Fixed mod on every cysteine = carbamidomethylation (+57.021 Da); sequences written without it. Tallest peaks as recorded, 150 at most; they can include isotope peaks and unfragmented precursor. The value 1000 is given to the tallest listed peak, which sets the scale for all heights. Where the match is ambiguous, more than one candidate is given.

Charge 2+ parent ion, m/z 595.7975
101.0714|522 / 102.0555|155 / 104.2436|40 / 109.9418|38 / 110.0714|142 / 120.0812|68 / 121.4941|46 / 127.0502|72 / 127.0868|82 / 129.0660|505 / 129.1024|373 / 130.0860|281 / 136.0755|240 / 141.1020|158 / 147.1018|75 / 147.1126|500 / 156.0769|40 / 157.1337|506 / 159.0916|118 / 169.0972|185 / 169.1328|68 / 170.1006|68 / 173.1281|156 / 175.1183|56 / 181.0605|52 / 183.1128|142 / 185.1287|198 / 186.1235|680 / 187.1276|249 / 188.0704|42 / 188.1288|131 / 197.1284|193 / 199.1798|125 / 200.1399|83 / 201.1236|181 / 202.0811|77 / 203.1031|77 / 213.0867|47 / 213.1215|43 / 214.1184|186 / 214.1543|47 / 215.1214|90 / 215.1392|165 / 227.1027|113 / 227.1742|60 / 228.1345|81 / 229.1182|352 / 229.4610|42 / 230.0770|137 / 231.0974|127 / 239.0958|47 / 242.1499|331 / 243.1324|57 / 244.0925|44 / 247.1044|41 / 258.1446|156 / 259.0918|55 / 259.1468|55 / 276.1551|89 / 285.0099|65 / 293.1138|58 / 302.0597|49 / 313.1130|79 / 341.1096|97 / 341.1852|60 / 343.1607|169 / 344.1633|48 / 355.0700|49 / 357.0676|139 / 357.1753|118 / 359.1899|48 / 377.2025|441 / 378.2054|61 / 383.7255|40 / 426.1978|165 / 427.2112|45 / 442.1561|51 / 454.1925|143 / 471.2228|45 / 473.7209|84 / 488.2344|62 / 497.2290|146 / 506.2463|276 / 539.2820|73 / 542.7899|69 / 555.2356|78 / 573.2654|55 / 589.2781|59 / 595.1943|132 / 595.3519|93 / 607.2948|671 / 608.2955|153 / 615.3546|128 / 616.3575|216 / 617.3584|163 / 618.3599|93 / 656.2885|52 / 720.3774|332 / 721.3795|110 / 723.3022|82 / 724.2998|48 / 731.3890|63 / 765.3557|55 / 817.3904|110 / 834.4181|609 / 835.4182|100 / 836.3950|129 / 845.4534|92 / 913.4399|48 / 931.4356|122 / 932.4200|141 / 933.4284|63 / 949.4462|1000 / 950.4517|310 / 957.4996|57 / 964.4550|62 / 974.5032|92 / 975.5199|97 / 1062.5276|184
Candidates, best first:
1. GALDNLTETEK, secure, 99%
PTMs: none
Chemical formula: C49H83N13O21
Mass error: -1.8 ppm
Matched intensity: 60%
Observed mass: 1189.580 Da
Interpreted peaks: 101.07 a2, 102.06 imm(E), 129.07 b2, 129.10 y1-H2O, 130.09 y1-NH3, 147.11 y1, 157.13 int. AL-CO, 185.13 int. AL, 197.13 int. LT-H2O, 200.14 int. NL-CO, 201.12 int. LD-CO, 202.08 int. DN-CO, 203.10 int. TE-CO, 213.09 int. TE-H2O, 214.15 a3, 215.14 int. LT, 228.13 int. NL, 229.12 int. LD, 230.08 int. DN, 231.10 int. TE, 242.15 b3, 258.14 y2-H2O, 259.15 y2-H2O isotope, 276.16 y2, 343.16 int. LDN, 344.16 int. LDN isotope, 357.18 b4, 359.19 y3-H2O, 377.20 y3, 378.21 y3 isotope, 454.19 b5-NH3, 471.22 b5, 488.23 y4-H2O, 506.25 y4, 589.28 y5-H2O, 607.29 y5, 608.30 y5 isotope, 720.38 y6, 721.38 y6 isotope, 817.39 y7-NH3, 834.42 y7, 835.42 y7 isotope, 931.44 y8-H2O, 932.42 y8-NH3, 933.43 y8-NH3 isotope, 949.45 y8, 950.45 y8 isotope, 1062.53 y9

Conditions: Proteins were subjected to digestion with trypsin. Setup: Q Exactive HF, HCD.